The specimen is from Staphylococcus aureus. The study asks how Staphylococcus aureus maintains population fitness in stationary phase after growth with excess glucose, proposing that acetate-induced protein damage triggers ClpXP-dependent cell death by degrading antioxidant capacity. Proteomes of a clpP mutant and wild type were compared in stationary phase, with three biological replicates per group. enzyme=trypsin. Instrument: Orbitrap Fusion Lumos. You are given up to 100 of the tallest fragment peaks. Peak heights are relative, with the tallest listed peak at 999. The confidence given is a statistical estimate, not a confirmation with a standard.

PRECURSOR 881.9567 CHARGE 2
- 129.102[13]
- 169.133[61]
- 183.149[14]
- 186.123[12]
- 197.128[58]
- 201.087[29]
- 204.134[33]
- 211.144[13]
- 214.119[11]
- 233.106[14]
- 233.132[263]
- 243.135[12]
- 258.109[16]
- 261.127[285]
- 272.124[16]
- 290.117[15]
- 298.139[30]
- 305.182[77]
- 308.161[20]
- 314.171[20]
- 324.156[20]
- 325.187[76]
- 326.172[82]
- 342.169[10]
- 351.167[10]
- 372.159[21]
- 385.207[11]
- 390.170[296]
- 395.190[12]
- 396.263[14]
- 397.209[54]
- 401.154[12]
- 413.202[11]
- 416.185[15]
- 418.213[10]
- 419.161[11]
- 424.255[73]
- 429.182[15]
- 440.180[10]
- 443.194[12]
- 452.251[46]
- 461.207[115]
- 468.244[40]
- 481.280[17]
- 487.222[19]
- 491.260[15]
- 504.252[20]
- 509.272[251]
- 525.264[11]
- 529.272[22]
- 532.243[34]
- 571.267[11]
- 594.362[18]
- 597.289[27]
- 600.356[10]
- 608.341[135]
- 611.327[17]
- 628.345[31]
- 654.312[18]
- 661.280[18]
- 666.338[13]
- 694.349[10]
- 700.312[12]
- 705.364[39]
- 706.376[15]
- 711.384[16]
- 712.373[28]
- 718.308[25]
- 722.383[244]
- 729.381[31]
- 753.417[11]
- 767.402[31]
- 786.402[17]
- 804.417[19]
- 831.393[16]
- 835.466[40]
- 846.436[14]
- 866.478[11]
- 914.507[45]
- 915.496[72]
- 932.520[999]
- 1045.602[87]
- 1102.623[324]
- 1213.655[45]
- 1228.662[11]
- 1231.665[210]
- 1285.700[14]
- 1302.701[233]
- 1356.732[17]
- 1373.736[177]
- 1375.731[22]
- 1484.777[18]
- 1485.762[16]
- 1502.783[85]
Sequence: M[Oxidation]LEAAEGLPINVGFTGK (99%)
Elemental formula: C78H127N19O25S; Cleavages seen: 14 of 16; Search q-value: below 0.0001; Order not shown by the fragments: M1-L2, G16-K17
Peak labels:
| m/z | ion |
|---|---|
| 129.102 | y1-H2O |
| 183.149 | LP-CO internal |
| 186.123 | y2-H2O |
| 197.128 | b2-CH4SO |
| 201.087 | EA internal |
| 204.134 | y2 |
| 211.144 | LP internal |
| 214.119 | NV internal |
| 233.132 | a2 |
| 243.135 | LE internal |
| 258.109 | AEG internal |
| 261.127 | b2 |
| 272.124 | EAA internal |
| 305.182 | y3 |
| 314.171 | LEA internal |
| 325.187 | PIN internal |
| 326.172 | b3-CH4SO |
| 372.159 | b3-H2O |
| 385.207 | LEAA internal |
| 390.170 | b3 |
| 397.209 | b4-CH4SO |
| 424.255 | PINV internal |
| 443.194 | b4-H2O |
| 452.251 | y4 |
| 461.207 | b4 |
| 468.244 | b5-CH4SO |
| 481.280 | PINVG internal |
| 491.260 | y5-H2O |
| 504.252 | a5 |
| 509.272 | y5 |
| 532.243 | b5 |
| 597.289 | b6-CH4SO |
| 608.341 | y6 |
| 628.345 | PINVGF internal |
| 654.312 | b7-CH4SO |
| 661.280 | b6 |
| 705.364 | y7-NH3 |
| 718.308 | b7 |
| 722.383 | y7 |
| 831.393 | b8 |
| 835.466 | y8 |
| 914.507 | y9-H2O |
| 915.496 | y9-NH3 |
| 932.520 | y9 |
| 1045.602 | y10 |
| 1102.623 | y11 |
| 1213.655 | y12-H2O |
| 1231.665 | y12 |
| 1302.701 | y13 |
| 1373.736 | y14 |
| 1484.777 | y15-H2O |
| 1485.762 | y15-NH3 |
| 1502.783 | y15 |